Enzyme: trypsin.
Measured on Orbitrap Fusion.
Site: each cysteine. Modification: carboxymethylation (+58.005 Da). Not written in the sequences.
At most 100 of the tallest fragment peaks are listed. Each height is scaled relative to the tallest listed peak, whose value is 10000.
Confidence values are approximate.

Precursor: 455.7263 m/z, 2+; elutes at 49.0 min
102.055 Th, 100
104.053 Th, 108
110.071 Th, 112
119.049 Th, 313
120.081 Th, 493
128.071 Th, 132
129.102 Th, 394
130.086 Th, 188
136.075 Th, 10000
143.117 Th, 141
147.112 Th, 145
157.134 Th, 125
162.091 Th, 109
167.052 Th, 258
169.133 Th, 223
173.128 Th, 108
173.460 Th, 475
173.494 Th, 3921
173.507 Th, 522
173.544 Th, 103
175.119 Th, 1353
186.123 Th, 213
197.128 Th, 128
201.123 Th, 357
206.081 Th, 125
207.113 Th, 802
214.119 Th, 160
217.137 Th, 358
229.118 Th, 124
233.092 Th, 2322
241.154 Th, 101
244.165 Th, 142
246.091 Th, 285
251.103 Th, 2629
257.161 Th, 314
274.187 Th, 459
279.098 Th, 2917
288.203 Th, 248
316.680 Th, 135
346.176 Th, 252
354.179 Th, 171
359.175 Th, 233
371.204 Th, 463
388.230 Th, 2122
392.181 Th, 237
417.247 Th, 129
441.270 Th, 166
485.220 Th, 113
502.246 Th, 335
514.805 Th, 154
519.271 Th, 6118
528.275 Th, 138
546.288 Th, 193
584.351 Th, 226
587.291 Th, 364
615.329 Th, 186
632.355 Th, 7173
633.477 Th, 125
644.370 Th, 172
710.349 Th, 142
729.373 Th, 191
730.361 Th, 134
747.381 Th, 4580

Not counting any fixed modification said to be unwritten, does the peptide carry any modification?
No, none.

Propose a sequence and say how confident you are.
{"YDIMNVR": "99%"}

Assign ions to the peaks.
ion	m/z
Imm-M	104.053
Imm-Y	136.075
y1	175.119
internal NV-CO	186.123
internal DI-CO	201.123
internal NV	214.119
internal DI	229.118
internal MN	246.091
a2	251.103
y2-NH3	257.161
y2	274.187
b2	279.098
y5^2+	316.680
internal IMN	359.175
y3-NH3	371.204
y3	388.230
b3	392.181
y4-NH3	502.246
y4	519.271
y5-NH3	615.329
y5	632.355
y6-H2O	729.373
y6-NH3	730.361
y6	747.381